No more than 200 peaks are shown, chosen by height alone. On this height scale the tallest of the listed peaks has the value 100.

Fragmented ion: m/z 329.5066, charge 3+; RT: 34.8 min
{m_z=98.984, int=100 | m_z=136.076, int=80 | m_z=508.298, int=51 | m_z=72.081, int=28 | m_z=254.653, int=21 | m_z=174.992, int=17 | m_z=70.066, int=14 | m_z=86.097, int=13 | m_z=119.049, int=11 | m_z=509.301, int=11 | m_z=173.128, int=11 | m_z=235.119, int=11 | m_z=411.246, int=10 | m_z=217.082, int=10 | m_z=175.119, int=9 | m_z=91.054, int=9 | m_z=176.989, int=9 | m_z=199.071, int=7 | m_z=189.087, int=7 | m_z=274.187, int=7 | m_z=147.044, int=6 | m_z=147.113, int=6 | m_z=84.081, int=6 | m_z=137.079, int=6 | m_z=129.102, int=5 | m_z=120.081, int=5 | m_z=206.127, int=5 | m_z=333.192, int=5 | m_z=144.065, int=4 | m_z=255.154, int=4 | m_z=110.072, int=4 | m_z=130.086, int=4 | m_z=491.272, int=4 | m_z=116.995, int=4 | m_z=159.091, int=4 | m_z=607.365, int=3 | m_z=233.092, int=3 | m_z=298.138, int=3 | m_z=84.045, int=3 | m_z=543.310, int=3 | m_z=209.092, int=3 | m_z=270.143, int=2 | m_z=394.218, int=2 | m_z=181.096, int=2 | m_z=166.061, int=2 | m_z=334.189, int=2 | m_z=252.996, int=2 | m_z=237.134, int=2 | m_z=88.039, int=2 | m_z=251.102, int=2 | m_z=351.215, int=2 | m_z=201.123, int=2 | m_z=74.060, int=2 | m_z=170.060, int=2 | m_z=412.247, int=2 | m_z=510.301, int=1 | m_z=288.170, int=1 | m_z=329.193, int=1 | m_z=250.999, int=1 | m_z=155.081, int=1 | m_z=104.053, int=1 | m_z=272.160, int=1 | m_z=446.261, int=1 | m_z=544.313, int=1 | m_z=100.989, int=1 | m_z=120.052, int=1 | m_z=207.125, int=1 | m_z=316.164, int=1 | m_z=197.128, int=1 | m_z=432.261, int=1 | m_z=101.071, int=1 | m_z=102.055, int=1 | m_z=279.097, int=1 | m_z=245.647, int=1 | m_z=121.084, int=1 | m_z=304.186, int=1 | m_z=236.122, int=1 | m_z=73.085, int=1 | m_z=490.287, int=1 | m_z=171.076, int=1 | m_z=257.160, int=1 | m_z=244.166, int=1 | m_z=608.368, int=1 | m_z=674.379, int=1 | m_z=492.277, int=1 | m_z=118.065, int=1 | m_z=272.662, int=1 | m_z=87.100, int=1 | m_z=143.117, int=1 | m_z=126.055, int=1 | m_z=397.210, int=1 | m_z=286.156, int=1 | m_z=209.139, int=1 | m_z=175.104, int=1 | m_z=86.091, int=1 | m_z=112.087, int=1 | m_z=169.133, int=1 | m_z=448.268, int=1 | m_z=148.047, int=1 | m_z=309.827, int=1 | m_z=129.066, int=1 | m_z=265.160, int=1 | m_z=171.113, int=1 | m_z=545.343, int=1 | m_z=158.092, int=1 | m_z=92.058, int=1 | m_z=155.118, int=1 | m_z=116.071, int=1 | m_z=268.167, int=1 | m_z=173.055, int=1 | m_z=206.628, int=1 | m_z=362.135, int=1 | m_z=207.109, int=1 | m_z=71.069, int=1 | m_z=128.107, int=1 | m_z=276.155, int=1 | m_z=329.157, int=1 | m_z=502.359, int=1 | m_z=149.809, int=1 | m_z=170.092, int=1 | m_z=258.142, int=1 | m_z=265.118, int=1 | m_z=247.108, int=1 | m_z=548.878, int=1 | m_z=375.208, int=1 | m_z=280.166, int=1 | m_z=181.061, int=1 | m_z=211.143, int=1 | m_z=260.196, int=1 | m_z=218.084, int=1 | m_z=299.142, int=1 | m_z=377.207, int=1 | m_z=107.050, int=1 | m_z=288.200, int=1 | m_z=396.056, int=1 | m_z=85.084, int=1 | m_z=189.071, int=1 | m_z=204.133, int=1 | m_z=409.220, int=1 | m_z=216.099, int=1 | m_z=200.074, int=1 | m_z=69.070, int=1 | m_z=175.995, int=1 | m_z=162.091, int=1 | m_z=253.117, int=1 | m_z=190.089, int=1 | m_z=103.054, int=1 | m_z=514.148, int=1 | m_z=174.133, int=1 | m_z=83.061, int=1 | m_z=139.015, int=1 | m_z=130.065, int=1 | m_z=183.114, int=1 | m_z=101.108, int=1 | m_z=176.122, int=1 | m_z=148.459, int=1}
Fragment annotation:
imm Y 136.076
y4 508.298
imm V 72.081
y4^2 254.653
imm P 70.066
y4 iso1 509.301
int. TV-28 173.128
int. PH 235.119
y3 411.246
int. DT 217.082
y1 175.119
int. DT-18 199.071
int. DT-28 189.087
y2 274.187
imm Y iso1 137.079
y3^2 206.127
y4^2 iso1 255.154
imm H 110.072
y4-17 491.272
y5 607.365
y3-17 394.218
int. VPH 334.189
int. HV 237.134
imm D 88.039
a2 251.102
int. TV 201.123
imm T 74.060
y3 iso1 412.247
y4 iso2 510.301
int. PH-28 207.125
int. VP 197.128
b2 279.097
y5^2 304.186
int. PH iso1 236.122
imm V iso1 73.085
y4-18 490.287
y2-17 257.160
y5 iso1 608.368
y4-17 iso1 492.277
int. HV-28 209.139
imm R-17 112.087
int. VP-28 169.133
y1-17 158.092
y3^2 iso1 206.628
b3-18 362.135
imm P iso1 71.069
int. DT iso1 218.084
int. DT-18 iso1 200.074
int. DT-28 iso1 190.089
int. TV-28 iso1 174.133
int. TV-18 183.114
y1 iso1 176.122
Top hit: YDTVPHVR, probability 0.99
Molecular formula: C44H67N13O13 | Mass error: -0.2 ppm | Bonds covered: 6 of 7 | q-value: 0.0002

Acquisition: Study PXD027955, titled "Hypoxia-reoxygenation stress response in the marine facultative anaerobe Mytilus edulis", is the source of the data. Taxon: Mytilus edulis. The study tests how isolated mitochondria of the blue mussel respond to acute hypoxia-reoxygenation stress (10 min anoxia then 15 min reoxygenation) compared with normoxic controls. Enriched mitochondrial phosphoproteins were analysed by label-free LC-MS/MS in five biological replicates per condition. Cleavage enzyme: trypsin. Instrument: Q Exactive.